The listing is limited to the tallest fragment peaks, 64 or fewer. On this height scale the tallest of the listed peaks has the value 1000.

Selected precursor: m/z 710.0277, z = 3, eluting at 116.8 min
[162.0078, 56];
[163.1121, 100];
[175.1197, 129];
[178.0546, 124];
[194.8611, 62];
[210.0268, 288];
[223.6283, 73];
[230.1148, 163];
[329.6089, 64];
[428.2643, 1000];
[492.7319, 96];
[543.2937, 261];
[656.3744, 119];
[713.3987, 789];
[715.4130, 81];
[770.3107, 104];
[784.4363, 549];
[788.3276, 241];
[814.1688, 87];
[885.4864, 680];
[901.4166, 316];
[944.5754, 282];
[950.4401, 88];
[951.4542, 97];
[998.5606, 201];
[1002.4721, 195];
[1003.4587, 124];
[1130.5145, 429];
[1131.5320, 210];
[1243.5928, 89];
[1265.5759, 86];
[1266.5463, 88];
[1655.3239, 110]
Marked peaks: none
Ranked matches: unknown

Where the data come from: The origin of the sample is Homo sapiens. Sample details: strain: Huh7.5; material: hepatoma cells; treatment: transfected with eYFP-ATZ; extract: GFP-Trap pull-down of eYFP-ATZ. Proteins were cut into peptides with trypsin. Which fragmentation method? HCD.